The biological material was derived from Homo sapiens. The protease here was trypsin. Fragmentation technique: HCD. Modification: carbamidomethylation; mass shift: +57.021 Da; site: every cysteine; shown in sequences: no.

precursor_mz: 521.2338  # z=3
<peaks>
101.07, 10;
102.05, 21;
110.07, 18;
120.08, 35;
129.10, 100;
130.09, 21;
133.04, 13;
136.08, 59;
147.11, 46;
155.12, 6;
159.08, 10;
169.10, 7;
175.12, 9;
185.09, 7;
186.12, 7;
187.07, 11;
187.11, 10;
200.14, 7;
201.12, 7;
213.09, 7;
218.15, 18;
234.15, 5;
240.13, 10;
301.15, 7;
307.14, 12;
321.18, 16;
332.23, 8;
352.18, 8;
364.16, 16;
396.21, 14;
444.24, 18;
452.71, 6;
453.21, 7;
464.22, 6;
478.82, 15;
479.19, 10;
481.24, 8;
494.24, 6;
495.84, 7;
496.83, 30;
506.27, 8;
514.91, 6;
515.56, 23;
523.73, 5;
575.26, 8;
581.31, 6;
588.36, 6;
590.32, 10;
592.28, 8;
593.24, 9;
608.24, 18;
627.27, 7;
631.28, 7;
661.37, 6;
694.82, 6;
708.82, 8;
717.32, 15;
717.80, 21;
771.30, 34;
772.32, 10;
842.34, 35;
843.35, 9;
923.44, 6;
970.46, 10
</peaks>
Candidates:
1. KGDYQKAYEDGCK (secure)
Modified residues: only the fixed ones | Elemental formula: C66H100N18O24S
Identified fragments: y1 +K 147.11, y2 +C 307.14, y3 +G 364.16, y4 +D 479.19, y5 +E 608.24, y6 +Y 771.30, y7 +A 842.34, y10 2+ +YQK 631.28, b2 +KG 186.12, b3 +D 301.15, b4 +Y 464.22, b5 +Q 592.28, b7 2+ +KA 396.21, y1-H2O 129.10, y1-NH3 130.09, b2-NH3 169.10, b6-NH3 2+ 352.18, precursor-NH3 3+ 515.56, imm(Q) 101.07, imm(E) 102.05, imm(C(cam)) 133.04, imm(Y) 136.08